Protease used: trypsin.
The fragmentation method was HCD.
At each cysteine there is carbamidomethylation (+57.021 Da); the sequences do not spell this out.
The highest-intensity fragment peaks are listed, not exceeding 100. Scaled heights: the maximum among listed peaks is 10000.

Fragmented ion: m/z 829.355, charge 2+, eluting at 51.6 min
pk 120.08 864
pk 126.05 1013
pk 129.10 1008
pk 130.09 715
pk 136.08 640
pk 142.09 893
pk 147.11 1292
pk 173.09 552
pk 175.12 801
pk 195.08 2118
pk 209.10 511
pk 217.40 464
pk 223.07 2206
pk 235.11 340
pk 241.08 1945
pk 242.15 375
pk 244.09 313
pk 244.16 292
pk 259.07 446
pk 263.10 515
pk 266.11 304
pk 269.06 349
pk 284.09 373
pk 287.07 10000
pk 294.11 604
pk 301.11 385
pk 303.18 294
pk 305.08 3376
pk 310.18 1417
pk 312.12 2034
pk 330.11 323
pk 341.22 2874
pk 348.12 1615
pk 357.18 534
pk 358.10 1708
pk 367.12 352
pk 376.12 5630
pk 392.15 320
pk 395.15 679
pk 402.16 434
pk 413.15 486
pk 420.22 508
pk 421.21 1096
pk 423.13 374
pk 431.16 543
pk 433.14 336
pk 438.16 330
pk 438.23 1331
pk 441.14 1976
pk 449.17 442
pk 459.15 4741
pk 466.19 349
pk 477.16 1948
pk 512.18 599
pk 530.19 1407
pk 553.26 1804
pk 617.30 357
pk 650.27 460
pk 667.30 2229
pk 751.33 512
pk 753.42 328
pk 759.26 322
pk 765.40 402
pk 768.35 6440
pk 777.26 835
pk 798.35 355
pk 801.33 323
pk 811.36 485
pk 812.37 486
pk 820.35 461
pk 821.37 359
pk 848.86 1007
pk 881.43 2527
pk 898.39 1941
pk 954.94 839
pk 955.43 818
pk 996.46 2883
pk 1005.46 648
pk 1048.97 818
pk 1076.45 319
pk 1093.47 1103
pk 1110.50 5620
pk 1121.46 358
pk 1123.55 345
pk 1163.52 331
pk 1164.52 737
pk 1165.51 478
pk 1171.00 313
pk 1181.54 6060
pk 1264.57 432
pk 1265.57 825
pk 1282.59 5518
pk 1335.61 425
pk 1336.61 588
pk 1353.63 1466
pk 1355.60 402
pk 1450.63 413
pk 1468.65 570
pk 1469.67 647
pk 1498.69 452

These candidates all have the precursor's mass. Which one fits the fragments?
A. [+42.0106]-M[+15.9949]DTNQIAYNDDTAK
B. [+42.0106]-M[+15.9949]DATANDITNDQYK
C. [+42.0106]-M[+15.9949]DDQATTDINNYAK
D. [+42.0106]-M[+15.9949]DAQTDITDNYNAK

B
b and y ions that find a matching peak: 4 for A, 17 for B, 4 for C and 6 for D.

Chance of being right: 90%
Matched peaks: y(1)-H2O = 129.10, y(1)-NH3 = 130.09, imm. Y = 136.08, y(1) = 147.11, int. AT = 173.09, b(2)-CH4SO = 241.08, int. DQ = 244.09, b(2)-H2O = 287.07, int. AND = 301.11, b(2) = 305.08, y(2) = 310.18, b(3)-CH4SO = 312.12, a(3) = 348.12, b(3)-H2O = 358.10, b(3) = 376.12, int. TAND = 402.16, y(3)-H2O = 420.22, y(3)-NH3 = 421.21, y(3) = 438.23, a(4) = 449.17, b(4)-H2O = 459.15, b(4) = 477.16, b(5)-H2O = 530.19, y(4) = 553.26, y(5)-NH3 = 650.27, y(5) = 667.30, y(6)-NH3 = 751.33, b(7)-H2O = 759.26, y(6) = 768.35, b(7) = 777.26, p-H2O 2+ = 820.35, y(7) = 881.43, y(8) = 996.46, y(9)-NH3 = 1093.47, y(9) = 1110.50, y(10)-H2O = 1163.52, y(10)-NH3 = 1164.52, y(10) = 1181.54, y(11)-H2O = 1264.57, y(11)-NH3 = 1265.57, y(11) = 1282.59, y(12)-H2O = 1335.61, y(12)-H2O M+1 = 1336.61, y(12) = 1353.63, y(13)-H2O = 1450.63, y(13) = 1468.65